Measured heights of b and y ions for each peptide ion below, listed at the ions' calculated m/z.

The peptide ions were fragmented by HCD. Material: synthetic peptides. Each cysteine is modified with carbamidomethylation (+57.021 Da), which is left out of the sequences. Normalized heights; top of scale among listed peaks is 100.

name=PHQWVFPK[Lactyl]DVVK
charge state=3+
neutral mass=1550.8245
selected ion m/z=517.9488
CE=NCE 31
118.0631 [1] b2^2
147.1128 [50] y1
173.1284 [25] y3^2
235.1190 [23] b2
246.1812 [8] y2
275.1320 [10] b4^2
324.6663 [3] b5^2
363.1775 [27] b3
379.2263 [42] y6^2
398.2005 [5] b6^2
452.7606 [7] y7^2
460.2766 [13] y4
549.2568 [39] b4
648.3253 [57] b5
660.3926 [11] y5
703.3668 [1] b11^2
757.4454 [100] y6
795.3937 [11] b6
892.4464 [1] b7
904.5139 [18] y7
1092.5625 [1] b8

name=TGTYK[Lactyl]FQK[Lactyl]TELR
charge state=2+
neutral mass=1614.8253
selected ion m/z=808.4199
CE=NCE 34
159.0764 [7] b2
175.1190 [100] y1
260.1241 [9] b3
288.2030 [10] y2
497.2718 [40] y7^2
718.4094 [9] y5
846.4680 [17] y6
993.5364 [22] y7
1193.6525 [10] y8

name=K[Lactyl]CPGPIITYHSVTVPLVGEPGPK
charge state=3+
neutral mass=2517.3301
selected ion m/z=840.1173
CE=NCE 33
147.1128 [84] y1
244.1656 [37] y2
398.2398 [100] y4
584.3038 [16] y6
683.3723 [51] y7
893.5091 [97] y9
992.5775 [13] y10
1002.5618 [13] y19^2
1079.5990 [78] y21^2
1093.6252 [29] y11
1192.6936 [17] y12
1239.6190 [15] b10
1279.7256 [25] y13
1416.7845 [23] y14
1680.8955 [21] y16

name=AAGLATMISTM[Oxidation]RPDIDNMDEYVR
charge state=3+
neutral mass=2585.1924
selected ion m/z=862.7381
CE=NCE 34
143.0815 [42] b2
175.1190 [62] y1
200.1030 [100] b3
274.1874 [4] y2
313.1870 [40] b4
384.2242 [14] b5
437.2507 [18] y3
485.2718 [5] b6
566.2933 [72] y4
616.3123 [5] b7
681.3203 [8] y5
761.8514 [7] y12^2
773.3918 [3] b15^2
812.3607 [5] y6
835.3691 [7] y13^2
885.8929 [7] y14^2
926.4036 [64] y7
929.4089 [41] y15^2
953.4470 [4] b18^2
985.9509 [37] y16^2
1041.4305 [11] y8
1051.4712 [34] y17^2
1101.9950 [47] y18^2
1137.5135 [47] y19^2
1154.5146 [42] y9
1194.0557 [3] y20^2
1222.5664 [8] y21^2
1366.5944 [41] y11

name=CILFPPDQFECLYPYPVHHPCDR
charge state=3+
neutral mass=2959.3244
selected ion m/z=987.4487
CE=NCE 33
175.1190 [54] y1
274.1183 [100] y4^2
274.1220 [100] b2
387.2061 [50] b3
547.2293 [41] y4
684.2882 [20] y5
821.3471 [16] y6
1017.4683 [36] y8
1214.0359 [22] y19^2
1277.5844 [59] y10

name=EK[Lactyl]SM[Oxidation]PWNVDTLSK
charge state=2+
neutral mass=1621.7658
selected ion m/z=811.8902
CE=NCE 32
147.1128 [34] y1
234.1448 [77] y2
330.1660 [31] b2
347.2289 [18] y3
388.7111 [1] y7^2
417.1980 [20] b3
424.1864 [1] b6^2
448.2766 [14] y4
481.2078 [2] b7^2
530.2771 [14] y9^2
530.7421 [1] b8^2
563.3035 [17] y5
564.2334 [7] b4
603.7948 [5] y10^2
647.3108 [1] y11^2
661.2861 [1] b5
662.3719 [30] y6
695.3214 [6] b11^2
776.4149 [31] y7
962.4942 [7] y8
1059.5470 [100] y9
1206.5823 [2] y10
1293.6144 [19] y11

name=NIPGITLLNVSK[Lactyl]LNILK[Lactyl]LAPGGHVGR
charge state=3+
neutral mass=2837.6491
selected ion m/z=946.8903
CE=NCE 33
175.1190 [21] y1
228.1343 [23] b2
232.1404 [14] y2
340.1854 [14] y7^2
582.3107 [14] y6
679.3634 [100] y7
718.4296 [7] b13^2
750.4006 [54] y8
863.4846 [40] y9
1063.6007 [36] y10
1176.6848 [25] y11
1289.7688 [8] y12
1403.8118 [20] y13
1804.0439 [8] y16

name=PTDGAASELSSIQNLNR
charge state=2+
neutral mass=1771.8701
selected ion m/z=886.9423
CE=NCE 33
175.1190 [66] y1
199.1077 [3] b2
314.1347 [100] b3
371.1561 [2] b4
442.1932 [10] b5
513.2303 [11] b6
600.2624 [5] b7
666.3493 [2] y12^2
1129.5371 [2] b12